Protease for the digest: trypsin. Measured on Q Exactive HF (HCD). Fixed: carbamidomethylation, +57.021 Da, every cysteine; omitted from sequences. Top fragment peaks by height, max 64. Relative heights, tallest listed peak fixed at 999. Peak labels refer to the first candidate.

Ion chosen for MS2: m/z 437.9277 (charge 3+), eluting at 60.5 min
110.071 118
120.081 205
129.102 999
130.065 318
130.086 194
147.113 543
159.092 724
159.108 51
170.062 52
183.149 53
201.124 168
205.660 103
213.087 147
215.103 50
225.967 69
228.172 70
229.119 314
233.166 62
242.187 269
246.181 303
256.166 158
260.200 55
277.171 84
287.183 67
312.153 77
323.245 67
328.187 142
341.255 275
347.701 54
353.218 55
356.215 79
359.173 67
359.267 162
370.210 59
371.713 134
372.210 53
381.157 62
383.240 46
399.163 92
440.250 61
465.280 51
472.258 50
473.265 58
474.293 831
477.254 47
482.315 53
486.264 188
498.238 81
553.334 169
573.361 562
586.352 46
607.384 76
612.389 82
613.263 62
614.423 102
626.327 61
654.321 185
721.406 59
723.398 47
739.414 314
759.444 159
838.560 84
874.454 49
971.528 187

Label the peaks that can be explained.
ion	m/z
y1+	147.113
y2+	246.181
y3+	359.267
y4+	474.293
y5+	573.361
y5++	287.183
y6+	759.444
y8+	971.528
y8++	486.264
b2+	242.187
b3+	341.255
b5+	553.334
b5++	277.171
b6+	739.414
b6++	370.210
b8++	477.254
y1-H2O+	129.102
y1-NH3+	130.086
y2-H2O+	228.172
y6-NH3++	371.713
b3-H2O+	323.245
b6-H2O+	721.406
int DL-CO	201.124
int PD	213.087
int VD	215.103
int DL	229.119
int VDL	328.187
int PDW	399.163
int KVPD	440.250
int VPDW	498.238
int PDWVD	613.263
imm. W	159.092

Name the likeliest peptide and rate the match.
1) LKVPDWVDLVK (confident, 99%)

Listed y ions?
y1, y2, y3, y4, y5, y6 and y8.

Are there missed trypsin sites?
1, located after K2.